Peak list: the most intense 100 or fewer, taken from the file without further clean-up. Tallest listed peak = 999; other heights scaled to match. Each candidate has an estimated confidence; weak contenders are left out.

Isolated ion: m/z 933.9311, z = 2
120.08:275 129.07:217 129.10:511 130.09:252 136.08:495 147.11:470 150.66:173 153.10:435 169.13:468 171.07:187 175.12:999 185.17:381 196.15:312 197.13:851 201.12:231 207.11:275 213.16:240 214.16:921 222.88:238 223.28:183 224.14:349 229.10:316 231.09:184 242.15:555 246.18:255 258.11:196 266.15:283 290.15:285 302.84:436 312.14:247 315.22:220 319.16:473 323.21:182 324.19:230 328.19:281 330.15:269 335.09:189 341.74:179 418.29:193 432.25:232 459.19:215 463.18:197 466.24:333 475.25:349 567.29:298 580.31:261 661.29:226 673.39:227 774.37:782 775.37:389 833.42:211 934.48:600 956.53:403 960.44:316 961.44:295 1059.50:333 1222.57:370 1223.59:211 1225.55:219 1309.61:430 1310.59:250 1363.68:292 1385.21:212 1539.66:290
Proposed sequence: VPMTESYVADINQEDR, very high, 99%
Molecular formula: C78H123N21O30S; Calculated monoisotopic mass: 1865.8465 Da; Error: +0.6 ppm; Share of listed intensity explained: 30%; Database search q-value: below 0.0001; Order taken from the database: V1-P2, M3-E5, A9-D10, N12-E14
Marked peaks: 175.12 y(1), 290.15 y(2), 661.29 y(5), 774.37 y(6), 960.44 y(8), 1059.50 y(9), 1222.57 y(10), 1309.61 y(11), 197.13 b(2), 169.13 a(2), 312.14 internal-PMT-H2O, 330.15 internal-PMT, 136.08 Y immonium, 961.44 y(8) isotope

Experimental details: Organisms in this study: Candida albicans and Proteus mirabilis HI4320. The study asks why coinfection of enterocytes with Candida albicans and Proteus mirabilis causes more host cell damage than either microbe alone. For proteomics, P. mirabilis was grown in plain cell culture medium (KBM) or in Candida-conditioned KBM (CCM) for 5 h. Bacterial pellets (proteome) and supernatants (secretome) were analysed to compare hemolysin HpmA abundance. Sample details: strain: HI4320; medium: KBM cell culture medium; treatment: none (unconditioned medium); time: 5 h. Digested with trypsin. The instrument was Q Exactive HF.